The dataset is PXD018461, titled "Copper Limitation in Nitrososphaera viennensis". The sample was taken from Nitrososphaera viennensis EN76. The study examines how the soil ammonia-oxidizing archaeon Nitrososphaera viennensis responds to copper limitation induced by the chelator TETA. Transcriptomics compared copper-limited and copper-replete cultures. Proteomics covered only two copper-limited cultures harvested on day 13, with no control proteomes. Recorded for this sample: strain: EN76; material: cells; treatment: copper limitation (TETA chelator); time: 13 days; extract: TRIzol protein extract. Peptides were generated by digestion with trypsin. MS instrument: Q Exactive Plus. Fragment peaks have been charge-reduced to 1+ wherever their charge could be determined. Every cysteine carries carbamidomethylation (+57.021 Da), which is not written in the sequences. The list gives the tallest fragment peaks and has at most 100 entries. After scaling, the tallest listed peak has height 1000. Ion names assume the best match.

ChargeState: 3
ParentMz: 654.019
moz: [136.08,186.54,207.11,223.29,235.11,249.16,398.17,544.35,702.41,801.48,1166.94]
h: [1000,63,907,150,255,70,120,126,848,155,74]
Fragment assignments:
136.08  imm Y
207.11  a2
235.11  b2
398.17  b3
544.35  y5
702.41  y7
801.48  y8
Candidate: SFYIGDVLYTVSAGNLIK 90%
Molecular formula: C92H142N20O27; Explained intensity: 91%; Bonds covered: 5 of 17; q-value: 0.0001; Source protein: Beta propeller domain containing protein (NVIE_002220, A0A060HML7); Protein positions: 715-732; Taxon: Nitrososphaera viennensis; Precursor neutral mass: 1959.035 Da; Order not fixed by the main ion series: S1-F2, I4-T10, S12-A13, G14-K18